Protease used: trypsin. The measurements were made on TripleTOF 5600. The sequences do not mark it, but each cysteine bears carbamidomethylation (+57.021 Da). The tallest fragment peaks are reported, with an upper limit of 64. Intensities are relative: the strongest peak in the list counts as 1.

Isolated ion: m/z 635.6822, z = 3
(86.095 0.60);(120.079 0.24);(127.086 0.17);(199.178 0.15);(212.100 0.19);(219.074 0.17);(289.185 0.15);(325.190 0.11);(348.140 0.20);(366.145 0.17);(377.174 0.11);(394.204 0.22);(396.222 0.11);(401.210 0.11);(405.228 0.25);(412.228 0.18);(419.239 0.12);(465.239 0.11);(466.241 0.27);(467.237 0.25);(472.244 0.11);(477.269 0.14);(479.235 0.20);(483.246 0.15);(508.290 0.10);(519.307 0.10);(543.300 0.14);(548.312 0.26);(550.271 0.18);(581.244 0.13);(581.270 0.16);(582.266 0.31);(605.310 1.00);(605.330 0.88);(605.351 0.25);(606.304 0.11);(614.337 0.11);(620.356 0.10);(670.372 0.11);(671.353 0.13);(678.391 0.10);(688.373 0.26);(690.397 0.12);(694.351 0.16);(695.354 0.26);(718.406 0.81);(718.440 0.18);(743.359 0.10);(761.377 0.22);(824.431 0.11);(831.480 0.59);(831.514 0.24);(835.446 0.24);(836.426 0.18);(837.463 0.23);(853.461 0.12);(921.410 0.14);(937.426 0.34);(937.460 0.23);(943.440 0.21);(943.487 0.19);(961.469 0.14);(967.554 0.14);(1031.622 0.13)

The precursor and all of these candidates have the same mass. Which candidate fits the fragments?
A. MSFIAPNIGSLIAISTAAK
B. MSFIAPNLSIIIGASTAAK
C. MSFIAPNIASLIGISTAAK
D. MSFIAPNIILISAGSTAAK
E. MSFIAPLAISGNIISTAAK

B
Tally of matched b and y ions: 8 for A, 13 for B, 8 for C, 9 for D and 6 for E.

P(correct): 99%
Peak identities:
imm L/I: 86.095
imm F: 120.079
y3: 289.185
int. PNL: 325.190
b3-H2O: 348.140
b3: 366.145
int. IAPN: 396.222
y5: 477.269
b4: 479.235
y6: 548.312
b5: 550.271
y7: 605.330
y14²⁺: 678.391
y8: 718.406
b7-H2O: 743.359
b7: 761.377
y9: 831.480
b9-H2O: 943.487
b9: 961.469
y11: 1031.622